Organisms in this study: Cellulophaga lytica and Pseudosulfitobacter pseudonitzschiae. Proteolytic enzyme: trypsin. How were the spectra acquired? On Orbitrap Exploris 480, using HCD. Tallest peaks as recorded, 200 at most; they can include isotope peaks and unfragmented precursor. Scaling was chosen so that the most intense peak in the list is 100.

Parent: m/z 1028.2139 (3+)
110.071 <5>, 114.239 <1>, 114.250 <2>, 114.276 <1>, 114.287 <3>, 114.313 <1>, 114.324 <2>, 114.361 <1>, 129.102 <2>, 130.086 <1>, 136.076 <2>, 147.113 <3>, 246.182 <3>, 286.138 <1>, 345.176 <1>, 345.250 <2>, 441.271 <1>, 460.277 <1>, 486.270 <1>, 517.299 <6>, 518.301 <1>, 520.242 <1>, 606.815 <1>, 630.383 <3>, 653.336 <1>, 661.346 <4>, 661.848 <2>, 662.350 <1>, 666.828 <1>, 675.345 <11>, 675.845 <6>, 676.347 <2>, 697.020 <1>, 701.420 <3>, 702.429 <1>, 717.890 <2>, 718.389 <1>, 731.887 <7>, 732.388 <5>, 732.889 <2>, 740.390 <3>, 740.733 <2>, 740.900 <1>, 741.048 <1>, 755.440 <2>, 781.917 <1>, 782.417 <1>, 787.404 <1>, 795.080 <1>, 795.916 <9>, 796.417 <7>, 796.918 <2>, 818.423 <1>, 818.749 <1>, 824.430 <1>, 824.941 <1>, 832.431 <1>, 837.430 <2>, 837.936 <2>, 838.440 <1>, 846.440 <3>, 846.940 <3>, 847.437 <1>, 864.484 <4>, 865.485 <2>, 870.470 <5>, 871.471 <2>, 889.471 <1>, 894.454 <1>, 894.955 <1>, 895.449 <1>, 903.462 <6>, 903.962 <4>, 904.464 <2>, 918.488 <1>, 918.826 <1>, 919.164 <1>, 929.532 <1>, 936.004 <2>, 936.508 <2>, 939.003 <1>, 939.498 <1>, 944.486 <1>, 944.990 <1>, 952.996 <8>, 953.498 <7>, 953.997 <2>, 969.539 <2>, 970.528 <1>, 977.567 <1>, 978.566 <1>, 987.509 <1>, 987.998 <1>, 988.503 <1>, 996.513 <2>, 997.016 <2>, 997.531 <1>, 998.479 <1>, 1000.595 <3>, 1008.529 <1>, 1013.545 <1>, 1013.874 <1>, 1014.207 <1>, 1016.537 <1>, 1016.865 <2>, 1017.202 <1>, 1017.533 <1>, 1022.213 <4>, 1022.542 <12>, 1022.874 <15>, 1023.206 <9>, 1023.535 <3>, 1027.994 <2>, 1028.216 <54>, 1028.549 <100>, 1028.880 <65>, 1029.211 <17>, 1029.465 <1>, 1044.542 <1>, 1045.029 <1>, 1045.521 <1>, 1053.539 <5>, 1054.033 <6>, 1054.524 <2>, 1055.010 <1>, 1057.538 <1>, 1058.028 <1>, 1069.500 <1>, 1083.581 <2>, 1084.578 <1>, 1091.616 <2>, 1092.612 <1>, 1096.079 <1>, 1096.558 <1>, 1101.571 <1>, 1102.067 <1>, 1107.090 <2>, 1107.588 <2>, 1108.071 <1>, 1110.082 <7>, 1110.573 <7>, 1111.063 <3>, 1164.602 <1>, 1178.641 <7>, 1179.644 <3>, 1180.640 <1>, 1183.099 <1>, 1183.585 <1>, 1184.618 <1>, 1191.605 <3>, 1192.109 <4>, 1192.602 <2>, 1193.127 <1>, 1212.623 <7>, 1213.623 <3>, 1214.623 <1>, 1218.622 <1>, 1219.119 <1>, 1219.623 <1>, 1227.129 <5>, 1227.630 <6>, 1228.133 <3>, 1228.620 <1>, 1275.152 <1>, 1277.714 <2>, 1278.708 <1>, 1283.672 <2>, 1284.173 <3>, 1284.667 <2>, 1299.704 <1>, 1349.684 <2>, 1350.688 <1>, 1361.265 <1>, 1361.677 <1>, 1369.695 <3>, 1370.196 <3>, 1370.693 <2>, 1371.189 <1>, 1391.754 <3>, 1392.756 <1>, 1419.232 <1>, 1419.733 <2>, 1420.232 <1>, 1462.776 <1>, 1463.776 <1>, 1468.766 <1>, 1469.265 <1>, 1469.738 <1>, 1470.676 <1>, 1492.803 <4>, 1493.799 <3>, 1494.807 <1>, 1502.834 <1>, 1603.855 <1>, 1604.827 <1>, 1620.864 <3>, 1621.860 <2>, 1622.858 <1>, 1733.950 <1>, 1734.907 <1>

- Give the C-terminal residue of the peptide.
  K, lysine.

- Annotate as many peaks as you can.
  - 110.071: imm(H)
- 129.102: y1-18
- 130.086: y1-17
- 136.076: imm(Y)
- 147.113: y1
- 246.182: y2
- 286.138: internal IGD
- 345.250: y3
- 460.277: y4
- 486.270: b4
- 517.299: y5
- 518.301: y5 13C
- 606.815: b11^2
- 630.383: y6
- 666.828: b12-17^2
- 675.345: b12^2
- 675.845: b12^2 13C
- 676.347: b12^2 13C2
- 701.420: y7
- 702.429: y7 13C
- 731.887: b13^2
- 732.388: b13^2 13C
- 732.889: b13^2 13C2
- 755.440: b7
- 787.404: b14-17^2
- 795.916: b14^2
- 796.417: b14^2 13C
- 796.918: b14^2 13C2
- 837.430: b15-18^2
- 837.936: b15-18^2 13C
- 838.440: b15-18^2 13C2
- 846.440: b15^2
- 846.940: b15^2 13C
- 847.437: b15^2 13C2
- 864.484: y8
- 865.485: y8 13C
- 870.470: b8
- 871.471: b8 13C
- 894.454: b16-18^2
- 894.955: b16-17^2
- 895.449: b16-17^2 13C
- 903.462: b16^2
- 903.962: b16^2 13C
- 904.464: b16^2 13C2
- 918.488: y25^3
- 918.826: y25^3 13C
- 919.164: y25^3 13C2
- 936.004: y17^2
- 936.508: y17^2 13C
- 944.486: b17-17^2
- 944.990: b17-17^2 13C
- 952.996: b17^2
- 953.498: b17^2 13C
- 953.997: b17^2 13C2
- 969.539: b9
- 977.567: y9
- 978.566: y9 13C
- 987.509: b18-18^2
- 987.998: b18-17^2
- 988.503: b18-17^2 13C
- 996.513: b18^2
- 997.016: b18^2 13C
- 1022.213: prec-18^3
- 1022.542: prec-17^3
- 1022.874: prec-17^3 13C
- 1023.206: prec-17^3 13C2
- 1023.535: prec-17^3 13C3
- 1028.216: prec^3
- 1028.549: prec^3 13C
- 1028.880: prec^3 13C2
- 1029.211: prec^3 13C3
- 1045.029: b19-17^2
- 1045.521: b19-17^2 13C
- 1053.539: b19^2
- 1054.033: b19^2 13C
- 1083.581: b10
- 1084.578: b10 13C
- 1091.616: y10
- 1092.612: y10 13C
- 1101.571: b20-17^2
- 1102.067: b20-17^2 13C
- 1107.090: y20^2
- 1107.588: y20^2 13C
- 1110.082: b20^2
- 1164.602: y21^2
- 1178.641: y11
- 1179.644: y11 13C
- 1180.640: y11 13C2
- 1183.099: b21-17^2
- 1191.605: b21^2
- 1192.109: b21^2 13C
- 1192.602: b21^2 13C2
- 1212.623: b11
- 1213.623: b11 13C
- 1214.623: b11 13C2
- 1218.622: b22-17^2
- 1219.119: b22-17^2 13C
- 1219.623: b22-17^2 13C2
- 1227.129: b22^2
- 1227.630: b22^2 13C
- 1228.133: b22^2 13C2
- 1275.152: b23-17^2
- 1277.714: y12
- 1278.708: y12 13C
- 1283.672: b23^2
- 1284.173: b23^2 13C
- 1284.667: b23^2 13C2
- 1349.684: b12
- 1350.688: b12 13C
- 1369.695: b25^2
- 1370.196: b25^2 13C
- 1370.693: b25^2 13C2
- 1371.189: b25^2 13C3
- 1391.754: y13
- 1392.756: y13 13C
- 1419.232: b26^2
- 1419.733: b26^2 13C
- 1420.232: b26^2 13C2
- 1462.776: b13
- 1463.776: b13 13C
- 1468.766: b27^2
- 1469.265: b27^2 13C
- 1492.803: y14
- 1493.799: y14 13C
- 1494.807: y14 13C2
- 1620.864: y15
- 1621.860: y15 13C
- 1622.858: y15 13C2
- 1733.950: y16

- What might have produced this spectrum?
  LTDRGLVDVNEHLQTNVSNIYAIGDVVK (prob. 0.99)